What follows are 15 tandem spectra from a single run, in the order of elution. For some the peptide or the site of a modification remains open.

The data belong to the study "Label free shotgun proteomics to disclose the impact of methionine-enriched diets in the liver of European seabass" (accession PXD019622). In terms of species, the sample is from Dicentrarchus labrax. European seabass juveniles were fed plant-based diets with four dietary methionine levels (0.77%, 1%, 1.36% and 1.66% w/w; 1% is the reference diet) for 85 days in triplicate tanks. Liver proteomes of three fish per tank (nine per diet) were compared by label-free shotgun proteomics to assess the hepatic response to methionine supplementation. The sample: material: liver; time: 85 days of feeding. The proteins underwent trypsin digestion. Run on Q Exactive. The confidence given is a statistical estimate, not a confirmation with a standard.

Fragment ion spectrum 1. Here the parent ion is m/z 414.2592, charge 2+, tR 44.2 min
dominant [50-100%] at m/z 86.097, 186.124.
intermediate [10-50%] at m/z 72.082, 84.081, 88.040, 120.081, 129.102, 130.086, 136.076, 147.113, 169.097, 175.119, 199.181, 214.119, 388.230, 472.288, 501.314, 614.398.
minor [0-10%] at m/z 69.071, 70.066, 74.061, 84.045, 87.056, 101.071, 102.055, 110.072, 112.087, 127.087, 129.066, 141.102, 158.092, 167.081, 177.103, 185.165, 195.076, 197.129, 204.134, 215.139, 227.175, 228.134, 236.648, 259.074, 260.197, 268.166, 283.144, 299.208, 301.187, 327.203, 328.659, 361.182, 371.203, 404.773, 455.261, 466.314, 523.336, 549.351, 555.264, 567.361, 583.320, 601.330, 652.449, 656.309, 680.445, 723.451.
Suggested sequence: NVILGGVR
ID confidence: 90%
Not ruled out: none close
Matched intensity: 59% | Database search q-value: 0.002
Labelled peaks: 72.082 imm. V, 86.097 imm. L/I, 87.056 a1, 112.087 imm. R-NH3, 158.092 y1-NH3, 175.119 y1, 186.124 a2, 199.181 int IL-CO, 214.119 b2, 227.175 int IL, 228.134 int LGG, 299.208 a3, 327.203 b3, 371.203 y4-NH3, 388.230 y4, 501.314 y5, 614.398 y6

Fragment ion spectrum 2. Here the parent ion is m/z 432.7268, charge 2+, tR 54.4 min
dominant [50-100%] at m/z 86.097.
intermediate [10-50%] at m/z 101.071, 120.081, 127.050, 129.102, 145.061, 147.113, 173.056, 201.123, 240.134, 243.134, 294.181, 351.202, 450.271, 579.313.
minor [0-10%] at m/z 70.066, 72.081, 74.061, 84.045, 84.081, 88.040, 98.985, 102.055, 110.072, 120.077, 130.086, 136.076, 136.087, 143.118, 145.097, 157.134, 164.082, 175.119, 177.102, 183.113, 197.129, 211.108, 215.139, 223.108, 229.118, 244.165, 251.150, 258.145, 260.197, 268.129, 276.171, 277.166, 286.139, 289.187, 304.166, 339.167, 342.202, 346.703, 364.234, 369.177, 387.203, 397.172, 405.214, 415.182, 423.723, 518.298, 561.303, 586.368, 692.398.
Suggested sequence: GDLEVGFK
ID confidence: 99%
Not ruled out: none close
Matched intensity: 76% | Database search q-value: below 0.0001
Labelled peaks: 72.081 imm. V, 84.045 imm. E-H2O, 84.081 imm. K-NH3, 86.097 imm. L/I, 88.040 imm. D, 102.055 imm. E, 120.081 imm. F, 129.102 y1-H2O, 130.086 y1-NH3, 145.061 a2, 147.113 y1, 173.056 b2, 201.123 int DL-CO, 215.139 int LE-CO, 229.118 int DL, 243.134 int LE, 258.145 a3, 268.129 b3-H2O, 276.171 y2-H2O, 286.139 b3, 294.181 y2, 304.166 int VGF, 342.202 int LEV, 346.703 y6++, 351.202 y3, 397.172 b4-H2O, 415.182 b4, 423.723 precursor-H2O++, 450.271 y4, 561.303 y5-H2O, 579.313 y5, 692.398 y6

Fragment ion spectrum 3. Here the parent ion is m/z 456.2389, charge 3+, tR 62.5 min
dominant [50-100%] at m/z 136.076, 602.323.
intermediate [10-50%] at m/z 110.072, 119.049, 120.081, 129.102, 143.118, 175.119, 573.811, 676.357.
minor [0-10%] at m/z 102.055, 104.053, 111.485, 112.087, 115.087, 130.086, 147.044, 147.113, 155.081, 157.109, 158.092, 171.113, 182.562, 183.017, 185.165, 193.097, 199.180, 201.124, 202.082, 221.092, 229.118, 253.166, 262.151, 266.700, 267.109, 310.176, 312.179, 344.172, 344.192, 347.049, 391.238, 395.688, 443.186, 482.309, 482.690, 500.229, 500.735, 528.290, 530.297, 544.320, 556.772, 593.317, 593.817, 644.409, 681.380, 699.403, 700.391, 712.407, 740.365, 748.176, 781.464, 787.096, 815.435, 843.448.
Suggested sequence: YGSNIRPAFWR
ID confidence: 99%
Not ruled out: none close
Matched intensity: 54% | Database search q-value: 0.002
Labelled peaks: 112.087 imm. R-NH3, 120.081 imm. F, 136.076 imm. Y, 157.109 y1-H2O, 158.092 y1-NH3, 175.119 y1, 193.097 a2, 202.082 int SN, 221.092 b2, 344.172 y2-NH3, 530.297 y8++, 573.811 y9++, 593.317 y10-H2O++, 602.323 y10++, 676.357 y5, 815.435 y6-NH3

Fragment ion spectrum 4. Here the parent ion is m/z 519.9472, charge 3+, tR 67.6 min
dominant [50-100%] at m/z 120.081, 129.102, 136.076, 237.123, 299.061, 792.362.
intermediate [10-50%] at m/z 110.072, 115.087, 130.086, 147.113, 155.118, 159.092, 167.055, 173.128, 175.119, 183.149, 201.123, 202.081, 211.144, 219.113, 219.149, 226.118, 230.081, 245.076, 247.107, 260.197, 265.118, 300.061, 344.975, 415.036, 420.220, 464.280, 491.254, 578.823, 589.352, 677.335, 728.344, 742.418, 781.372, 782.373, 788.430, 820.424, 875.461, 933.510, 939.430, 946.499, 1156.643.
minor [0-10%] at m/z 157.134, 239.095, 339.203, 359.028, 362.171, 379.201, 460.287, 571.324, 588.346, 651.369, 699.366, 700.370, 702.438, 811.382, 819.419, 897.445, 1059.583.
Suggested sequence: LSSNPLASHDYILK
ID confidence: 99%
Not ruled out: none close
Matched intensity: 29% | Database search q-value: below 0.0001
Labelled peaks: 110.072 imm. H, 129.102 y1-H2O, 130.086 y1-NH3, 136.076 imm. Y, 147.113 y1, 173.128 a2, 201.123 b2, 260.197 y2, 578.823 y10++, 651.369 y5, 788.430 y6, 875.461 y7, 946.499 y8, 1059.583 y9, 1156.643 y10

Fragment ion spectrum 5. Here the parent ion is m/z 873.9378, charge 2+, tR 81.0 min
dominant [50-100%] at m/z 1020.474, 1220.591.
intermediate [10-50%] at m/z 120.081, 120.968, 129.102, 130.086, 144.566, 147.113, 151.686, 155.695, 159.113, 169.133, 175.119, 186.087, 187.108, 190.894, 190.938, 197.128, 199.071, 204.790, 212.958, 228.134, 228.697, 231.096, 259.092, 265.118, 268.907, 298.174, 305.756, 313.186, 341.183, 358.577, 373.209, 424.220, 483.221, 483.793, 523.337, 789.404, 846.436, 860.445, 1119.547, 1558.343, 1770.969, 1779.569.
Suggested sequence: SVSGPVTVC[Carbamidomethyl]ASVEEAVR
ID confidence: 90%
Not ruled out: none close
Matched intensity: 39% | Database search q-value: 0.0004
Labelled peaks: 159.113 a2, 175.119 y1, 187.108 b2, 298.174 int PVT, 341.183 int VSGP, 789.404 y7, 860.445 y8, 1020.474 y9, 1119.547 y10, 1220.591 y11

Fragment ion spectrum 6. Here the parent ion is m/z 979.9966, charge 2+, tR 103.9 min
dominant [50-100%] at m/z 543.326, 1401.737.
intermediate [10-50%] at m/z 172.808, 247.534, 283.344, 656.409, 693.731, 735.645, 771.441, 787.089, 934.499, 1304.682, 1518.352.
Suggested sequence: AGVSQDPQEIYDIPASLR
ID confidence: 90%
Not ruled out: none close
Matched intensity: 62% | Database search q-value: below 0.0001
Labelled peaks: 543.326 y5, 656.409 y6, 771.441 y7, 934.499 y8, 1304.682 y11, 1401.737 y12

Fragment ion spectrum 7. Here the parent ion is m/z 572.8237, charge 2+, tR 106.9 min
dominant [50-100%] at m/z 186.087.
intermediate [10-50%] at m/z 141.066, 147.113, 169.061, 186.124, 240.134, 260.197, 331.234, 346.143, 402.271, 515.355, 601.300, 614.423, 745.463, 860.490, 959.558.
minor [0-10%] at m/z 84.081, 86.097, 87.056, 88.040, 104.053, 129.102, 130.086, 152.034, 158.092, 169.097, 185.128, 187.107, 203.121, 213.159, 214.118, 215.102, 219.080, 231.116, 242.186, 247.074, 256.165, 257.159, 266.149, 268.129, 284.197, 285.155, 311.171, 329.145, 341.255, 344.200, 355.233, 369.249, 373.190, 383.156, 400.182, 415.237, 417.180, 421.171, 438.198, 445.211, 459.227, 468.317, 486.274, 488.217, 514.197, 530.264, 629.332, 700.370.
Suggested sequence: ANVDMVLAALK
ID confidence: 99%
Not ruled out: none close
Matched intensity: 82% | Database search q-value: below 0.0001
Labelled peaks: 84.081 imm. K-NH3, 86.097 imm. L/I, 87.056 imm. N, 88.040 imm. D, 104.053 imm. M, 129.102 y1-H2O, 130.086 y1-NH3, 147.113 y1, 158.092 a2, 169.061 b2-NH3, 185.128 int LA, 186.087 b2, 186.124 int NV-CO, 187.107 int VD-CO, 203.121 int MV-CO, 213.159 int VL, 214.118 int NV, 215.102 int VD, 219.080 int DM-CO, 231.116 int MV, 242.186 y2-H2O, 247.074 int DM, 256.165 int LAA, 257.159 a3, 260.197 y2, 268.129 b3-NH3, 284.197 int VLA, 285.155 b3, 329.145 int NVD, 331.234 y3, 344.200 int MVL, 346.143 int VDM, 355.233 int VLAA, 369.249 int LAAL, 383.156 b4-NH3, 400.182 b4, 402.271 y4, 415.237 int MVLA, 445.211 int VDMV, 459.227 int DMVL, 514.197 b5-NH3, 515.355 y5, 614.423 y6, 745.463 y7, 860.490 y8, 959.558 y9

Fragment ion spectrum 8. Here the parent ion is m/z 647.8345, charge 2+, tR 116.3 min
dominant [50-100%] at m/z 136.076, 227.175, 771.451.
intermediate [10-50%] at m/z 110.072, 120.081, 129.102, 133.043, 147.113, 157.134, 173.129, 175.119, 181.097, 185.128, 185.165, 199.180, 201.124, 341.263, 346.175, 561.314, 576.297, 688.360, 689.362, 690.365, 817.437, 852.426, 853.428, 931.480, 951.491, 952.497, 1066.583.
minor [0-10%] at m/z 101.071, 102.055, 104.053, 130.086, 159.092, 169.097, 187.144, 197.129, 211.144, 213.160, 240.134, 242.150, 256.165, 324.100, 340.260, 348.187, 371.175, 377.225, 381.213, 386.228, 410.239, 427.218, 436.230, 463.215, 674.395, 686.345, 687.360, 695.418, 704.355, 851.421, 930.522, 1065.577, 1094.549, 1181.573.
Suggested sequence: LSYC[Carbamidomethyl]PLSLWR
ID confidence: 99%
Not ruled out: none close
Matched intensity: 35% | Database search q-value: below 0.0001
Labelled peaks: 133.043 imm. C(cam), 136.076 imm. Y, 159.092 imm. W, 173.129 a2, 175.119 y1, 201.124 b2, 346.175 b3-H2O, 371.175 int C[Carbamidomethyl]PL, 377.225 y6-H2O++, 386.228 y6++, 561.314 y4, 674.395 y5, 771.451 y6, 931.480 y7, 1094.549 y8, 1181.573 y9
Apparently also in the isolation window: IAAATIGNANILLQIDNSK, 3+, precursor 647.37. Ions: 147.113 y1, 185.128 b2, 256.165 b3, 348.187 y3, 463.215 y4, 576.297 y5, 704.355 y6, 817.437 y7, 930.522 y8

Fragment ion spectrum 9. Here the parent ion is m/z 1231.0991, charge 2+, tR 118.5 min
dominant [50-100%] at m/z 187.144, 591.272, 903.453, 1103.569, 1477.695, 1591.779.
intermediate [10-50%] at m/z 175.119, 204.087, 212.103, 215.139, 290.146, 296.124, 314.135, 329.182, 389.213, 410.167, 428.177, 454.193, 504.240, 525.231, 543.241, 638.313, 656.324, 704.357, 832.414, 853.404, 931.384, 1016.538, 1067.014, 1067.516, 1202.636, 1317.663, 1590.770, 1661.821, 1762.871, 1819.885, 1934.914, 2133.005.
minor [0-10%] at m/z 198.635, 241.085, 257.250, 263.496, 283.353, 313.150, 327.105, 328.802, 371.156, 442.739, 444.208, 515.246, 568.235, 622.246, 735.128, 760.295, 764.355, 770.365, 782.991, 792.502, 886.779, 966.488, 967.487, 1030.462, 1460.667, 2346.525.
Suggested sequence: TINPTDGTAIC[Carbamidomethyl]DVSLAQISDVDR
ID confidence: 99%
Not ruled out: none close
Matched intensity: 78% | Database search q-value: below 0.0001
Labelled peaks: 175.119 y1, 187.144 a2, 212.103 int NP, 215.139 b2, 290.146 y2, 296.124 int PTD-H2O, 313.150 int NPT, 314.135 int PTD, 329.182 b3, 371.156 int PTDG, 389.213 y3, 428.177 int NPTD, 444.208 int QISD, 504.240 y4, 543.241 int PTDGTA, 591.272 y5, 704.357 y6, 832.414 y7, 853.404 b9-H2O, 903.453 y8, 966.488 b10-H2O, 967.487 b10-H2O 13C, 1016.538 y9, 1067.014 y20++, 1103.569 y10, 1202.636 y11, 1317.663 y12, 1460.667 y13-NH3, 1477.695 y13, 1590.770 y14, 1591.779 y14 13C, 1661.821 y15, 1762.871 y16, 1819.885 y17, 1934.914 y18, 2133.005 y20

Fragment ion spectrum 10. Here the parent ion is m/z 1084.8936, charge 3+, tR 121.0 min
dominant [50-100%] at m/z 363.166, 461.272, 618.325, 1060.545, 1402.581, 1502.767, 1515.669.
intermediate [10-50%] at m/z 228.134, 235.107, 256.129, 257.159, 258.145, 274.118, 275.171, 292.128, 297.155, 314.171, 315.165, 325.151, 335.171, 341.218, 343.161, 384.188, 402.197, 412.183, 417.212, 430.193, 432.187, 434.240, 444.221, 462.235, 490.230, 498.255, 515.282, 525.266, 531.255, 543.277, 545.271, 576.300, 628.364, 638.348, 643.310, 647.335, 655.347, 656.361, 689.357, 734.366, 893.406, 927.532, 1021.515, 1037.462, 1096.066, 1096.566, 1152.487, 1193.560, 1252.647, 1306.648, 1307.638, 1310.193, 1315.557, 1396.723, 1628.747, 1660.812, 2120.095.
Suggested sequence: FSGAVSSLAELAPGTSFKPVLGDTSVSADSVQK
ID confidence: 99%
Not ruled out: none close
Matched intensity: 58% | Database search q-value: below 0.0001
Labelled peaks: 228.134 int VQ, 235.107 b2, 256.129 int PGT, 257.159 y2-H2O, 258.145 y2-NH3, 274.118 b3-H2O, 275.171 y2, 292.128 b3, 314.171 int LAE, 315.165 y6-H2O++, 335.171 a4, 343.161 int PGTS, 363.166 b4, 430.193 int DSVQ, 434.240 a5, 444.221 b5-H2O, 461.272 y4, 462.235 b5, 490.230 int PGTSF, 531.255 b6-H2O, 576.300 y5, 618.325 int PGTSFK, 647.335 y6, 734.366 y7, 1021.515 y10, 1060.545 y21++, 1096.066 y22++, 1096.566 y22++ 13C, 1193.560 y12, 1252.647 y25++, 1306.648 y13, 1502.767 y15, 2120.095 y21

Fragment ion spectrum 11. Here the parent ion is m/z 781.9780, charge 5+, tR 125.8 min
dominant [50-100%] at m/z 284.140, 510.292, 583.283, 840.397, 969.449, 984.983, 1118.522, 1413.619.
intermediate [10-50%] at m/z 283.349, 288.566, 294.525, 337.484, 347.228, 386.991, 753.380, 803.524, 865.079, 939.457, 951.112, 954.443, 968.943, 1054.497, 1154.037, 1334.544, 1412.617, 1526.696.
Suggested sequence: GAEEGPWLVVNYGNLAWLHHHLGEQEESQDYLSK
ID confidence: 90%
Not ruled out: none close
Matched intensity: 54% | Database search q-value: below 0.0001
Labelled peaks: 284.140 int PW, 347.228 y3, 510.292 y4, 753.380 y6, 840.397 b8, 939.457 b9, 968.943 y16++, 969.449 y8, 1118.522 y18++, 1154.037 y19++, 1412.617 y12, 1413.619 y12 13C

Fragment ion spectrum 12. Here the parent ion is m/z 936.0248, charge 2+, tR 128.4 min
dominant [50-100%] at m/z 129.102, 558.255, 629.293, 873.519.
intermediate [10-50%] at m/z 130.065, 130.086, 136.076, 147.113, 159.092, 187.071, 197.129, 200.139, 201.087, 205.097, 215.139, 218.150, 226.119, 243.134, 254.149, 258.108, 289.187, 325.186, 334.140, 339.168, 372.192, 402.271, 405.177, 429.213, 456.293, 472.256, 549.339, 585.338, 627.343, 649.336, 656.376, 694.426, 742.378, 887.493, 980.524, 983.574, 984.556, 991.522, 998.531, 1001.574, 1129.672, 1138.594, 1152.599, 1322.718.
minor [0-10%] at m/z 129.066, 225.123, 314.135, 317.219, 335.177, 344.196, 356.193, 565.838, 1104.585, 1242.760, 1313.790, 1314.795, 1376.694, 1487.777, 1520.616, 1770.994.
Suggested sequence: [Gln->pyro-Glu]-QLFGEAIKQPGVAFIAAK
ID confidence: 99%
Not ruled out: none close
Matched intensity: 74% | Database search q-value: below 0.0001
Labelled peaks: 129.102 y1-H2O, 130.086 y1-NH3, 147.113 y1, 187.071 int GE, 197.129 a2, 200.139 y2-H2O, 201.087 int EA, 205.097 int FG, 218.150 y2, 225.123 b2, 226.119 int QP, 254.149 int PGV, 258.108 int GEA, 289.187 y3, 325.186 int PGVA, 334.140 int FGE, 344.196 a3, 372.192 b3, 402.271 y4, 405.177 int FGEA, 429.213 b4, 472.256 int PGVAF, 549.339 y5, 558.255 b5, 585.338 int PGVAFI, 629.293 b6, 742.378 b7, 873.519 y9, 980.524 b9-H2O, 984.556 y10-NH3, 998.531 b9, 1001.574 y10, 1129.672 y11, 1152.599 b11, 1242.760 y12, 1313.790 y13, 1314.795 y13 13C, 1322.718 b13

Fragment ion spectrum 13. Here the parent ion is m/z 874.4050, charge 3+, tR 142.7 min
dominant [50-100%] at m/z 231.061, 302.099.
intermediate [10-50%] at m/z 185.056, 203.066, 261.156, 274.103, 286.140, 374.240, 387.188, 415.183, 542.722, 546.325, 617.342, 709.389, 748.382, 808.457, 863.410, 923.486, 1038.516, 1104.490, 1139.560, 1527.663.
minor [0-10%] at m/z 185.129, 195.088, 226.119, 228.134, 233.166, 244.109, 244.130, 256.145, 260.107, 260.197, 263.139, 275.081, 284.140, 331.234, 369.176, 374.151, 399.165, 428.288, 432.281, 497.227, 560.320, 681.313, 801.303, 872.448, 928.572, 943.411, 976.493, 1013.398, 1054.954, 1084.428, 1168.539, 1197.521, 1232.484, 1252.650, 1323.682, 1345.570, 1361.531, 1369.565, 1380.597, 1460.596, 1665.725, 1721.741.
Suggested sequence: VADPWGGSHMMEALTDDVYNTALK
ID confidence: 99%
Not ruled out: none close
Matched intensity: 23% | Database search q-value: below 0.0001
Labelled peaks: 260.197 y2, 286.140 b3, 331.234 y3, 399.165 int DPW, 432.281 y4, 546.325 y5, 709.389 y6, 808.457 y7, 923.486 y8, 1038.516 y9, 1139.560 y10, 1168.539 y21++, 1252.650 y11, 1323.682 y12, 1369.565 b13

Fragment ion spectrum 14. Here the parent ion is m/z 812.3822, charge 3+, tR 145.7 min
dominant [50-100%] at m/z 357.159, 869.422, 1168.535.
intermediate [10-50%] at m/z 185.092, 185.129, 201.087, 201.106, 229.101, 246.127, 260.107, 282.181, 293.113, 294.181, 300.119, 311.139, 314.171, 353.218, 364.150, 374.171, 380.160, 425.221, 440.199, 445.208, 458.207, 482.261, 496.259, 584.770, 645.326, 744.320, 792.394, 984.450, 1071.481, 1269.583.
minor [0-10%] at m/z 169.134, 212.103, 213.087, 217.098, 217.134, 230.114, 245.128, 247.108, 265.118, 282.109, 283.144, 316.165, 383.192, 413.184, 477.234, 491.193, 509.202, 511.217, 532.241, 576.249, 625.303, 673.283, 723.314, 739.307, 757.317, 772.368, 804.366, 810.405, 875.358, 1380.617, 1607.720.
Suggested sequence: LAEYFSVPMQTPSDPFEAMFK
ID confidence: 99%
Not ruled out: none close
Matched intensity: 81% | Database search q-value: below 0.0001
Labelled peaks: 185.092 int PS, 185.129 b2, 201.087 int AE, 201.106 int PM-CO, 212.103 int QT-H2O, 213.087 int DP, 217.134 int PF-CO, 229.101 int PM, 230.114 int QT, 245.128 int PF, 260.107 int MQ, 265.118 int EY-CO, 282.109 int PSD-H2O, 283.144 int YF-CO, 293.113 int EY, 294.181 y2, 300.119 int PSD, 311.139 int YF, 314.171 b3, 357.159 int PMQ, 364.150 int AEY, 374.171 int PFE, 425.221 y3, 445.208 int PFEA, 458.207 int PMQT, 477.234 b4, 496.259 y4, 511.217 int AEYF, 576.249 int PFEAM, 584.770 y10++, 625.303 y5, 673.283 int PSDPFE, 723.314 int PFEAMF, 772.368 y6, 792.394 b7-H2O, 804.366 y14-H2O++, 810.405 b7, 869.422 y7, 984.450 y8, 1071.481 y9, 1168.535 y10, 1269.583 y11, 1380.617 y12-NH3, 1607.720 y14-H2O

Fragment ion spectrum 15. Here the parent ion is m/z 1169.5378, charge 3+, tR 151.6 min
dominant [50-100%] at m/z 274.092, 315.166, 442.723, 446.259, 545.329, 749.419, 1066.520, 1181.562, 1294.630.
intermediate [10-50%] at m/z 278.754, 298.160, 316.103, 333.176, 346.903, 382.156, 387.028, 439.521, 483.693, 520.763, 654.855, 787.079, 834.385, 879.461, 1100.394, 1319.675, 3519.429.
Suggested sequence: QPAMPLTEAEQLTEEWNEDLDGMEGFVLEGK
ID confidence: 60%
Not ruled out: none close
Labelled peaks: 315.166 y3-H2O, 333.176 y3, 446.259 y4, 545.329 y5, 749.419 y7, 1066.520 y10, 1181.562 y11, 1294.630 y12